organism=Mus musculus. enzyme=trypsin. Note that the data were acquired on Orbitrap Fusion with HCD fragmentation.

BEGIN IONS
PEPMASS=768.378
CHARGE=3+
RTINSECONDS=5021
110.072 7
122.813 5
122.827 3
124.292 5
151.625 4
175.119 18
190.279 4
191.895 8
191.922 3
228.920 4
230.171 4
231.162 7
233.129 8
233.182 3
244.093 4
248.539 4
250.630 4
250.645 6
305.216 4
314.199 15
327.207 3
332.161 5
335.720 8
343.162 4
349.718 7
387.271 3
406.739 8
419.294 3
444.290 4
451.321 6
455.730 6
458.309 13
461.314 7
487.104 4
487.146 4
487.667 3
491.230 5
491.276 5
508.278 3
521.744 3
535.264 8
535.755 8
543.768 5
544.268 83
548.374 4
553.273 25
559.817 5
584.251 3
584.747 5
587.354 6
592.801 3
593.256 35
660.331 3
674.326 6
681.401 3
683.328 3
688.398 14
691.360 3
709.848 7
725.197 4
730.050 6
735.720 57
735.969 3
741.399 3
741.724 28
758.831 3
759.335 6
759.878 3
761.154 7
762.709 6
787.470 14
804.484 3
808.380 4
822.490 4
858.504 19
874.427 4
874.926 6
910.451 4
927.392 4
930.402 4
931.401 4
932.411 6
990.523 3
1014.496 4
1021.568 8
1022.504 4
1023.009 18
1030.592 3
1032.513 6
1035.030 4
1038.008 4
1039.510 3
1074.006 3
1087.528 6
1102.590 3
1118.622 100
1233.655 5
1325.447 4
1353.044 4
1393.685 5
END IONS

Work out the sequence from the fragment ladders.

The neutral mass of the precursor (m/z 768.378, 3+) is 2302.112 Da.

y ions in order from the C-terminus, measured from water plus a proton (19.018):
y1 175.119: +156.101 = R
y3 387.271: +212.152 = a gap consistent with L/I + V
y4 458.309: +71.038 = A
y5 587.354: +129.045 = E
y6 688.398: +101.044 = T
y7 787.470: +99.072 = V
y8 858.504: +71.034 = A
y9 1021.568: +163.064 = Y
y10 1118.622: +97.054 = P
y11 1233.655: +115.033 = D
y12 1393.685: +160.030 = C(+57.02)
Going from the last y ion to the whole peptide (MH+): 909.43 = a stretch that the mass alone does not identify

b ladder from the N-terminus, baseline proton = 1.007:
b1 461.314: +460.307 = R with the terminal +304.21
b? 910.451: +449.137 = a stretch that the mass alone does not identify

Combined: (+304.21)-R{449.137}C(+57.02)DPYAVTEA{212.152}R. These steps give only the mass of each gap.

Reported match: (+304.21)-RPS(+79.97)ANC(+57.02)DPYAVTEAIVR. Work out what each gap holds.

449.137: PS(+79.97)AN, 449.131 by calculation
212.152: IV, 212.152 by calculation
Peptide mass: 2302.110 Da (calculated).

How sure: 99%
Identified fragments: [(1118.622, "y10"), (544.268, "b7-98^2+"), (735.720, "p-98^3+"), (593.256, "b7^2+"), (858.504, "y8"), (175.119, "y1"), (314.199, "b3-98^2+"), (688.398, "y6"), (787.470, "y7"), (458.309, "y4"), (1021.568, "y9"), (406.739, "b5-98^2+"), (709.848, "b10-98^2+"), (349.718, "b4-98^2+"), (461.314, "b1"), (231.162, "b1^2+"), (674.326, "b9-98^2+"), (455.730, "b5^2+"), (762.709, "p-17^3+"), (587.354, "y5"), (874.926, "b13-98^2+ M+1"), (1087.528, "b7-98"), (1233.655, "y11"), (1393.685, "y12"), (584.747, "b7-17^2+"), (332.161, "int(PYA)"), (559.817, "y10^2+"), (910.451, "b5"), (874.427, "b13-98^2+"), (808.380, "b11^2+"), (305.216, "intact tag"), (725.197, "int(PS(+79.97)ANC(+57.02)D)"), (592.801, "b8-98^2+"), (584.251, "b7-18^2+"), (758.831, "b10^2+"), (387.271, "y3")]